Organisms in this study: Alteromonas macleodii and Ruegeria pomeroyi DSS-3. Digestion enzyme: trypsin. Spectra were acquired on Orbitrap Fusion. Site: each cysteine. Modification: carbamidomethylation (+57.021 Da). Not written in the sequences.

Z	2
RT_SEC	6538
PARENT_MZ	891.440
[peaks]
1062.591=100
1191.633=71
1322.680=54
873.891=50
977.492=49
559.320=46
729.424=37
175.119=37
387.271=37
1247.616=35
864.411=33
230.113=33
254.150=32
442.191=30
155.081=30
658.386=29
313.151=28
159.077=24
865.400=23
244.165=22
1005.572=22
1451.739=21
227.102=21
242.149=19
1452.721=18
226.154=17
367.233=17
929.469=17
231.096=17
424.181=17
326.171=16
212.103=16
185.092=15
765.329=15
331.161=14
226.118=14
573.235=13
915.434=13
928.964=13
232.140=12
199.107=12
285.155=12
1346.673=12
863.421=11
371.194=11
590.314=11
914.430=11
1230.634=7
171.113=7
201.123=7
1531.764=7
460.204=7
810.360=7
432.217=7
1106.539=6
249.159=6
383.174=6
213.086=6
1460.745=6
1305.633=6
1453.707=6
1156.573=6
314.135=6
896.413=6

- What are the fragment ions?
  159.077	b2
171.113	int(GI)
175.119	y1
212.103	b3-H2O
213.086	int(TE-H2O)
230.113	b3
231.096	int(TE)
313.151	b4-H2O
331.161	b4
387.271	y3
442.191	b5-H2O
460.204	b5
559.320	y5
573.235	b6-H2O
658.386	y6
729.424	y7
1005.572	y9
1062.591	y10
1191.633	y11
1322.680	y12

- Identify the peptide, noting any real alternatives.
  TGATEMEGIYAVGDIVR, 0.99

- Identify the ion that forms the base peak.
  The peak at m/z 1062.591 belongs to y10, i.e. the last 10 residues (GIYAVGDIVR), charge 1+.

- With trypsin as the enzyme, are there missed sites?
  No.

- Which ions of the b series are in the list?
  b2, b3, b4 and b5.

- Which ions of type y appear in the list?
  y1, y3, y5, y6, y7, y9, y10, y11 and y12.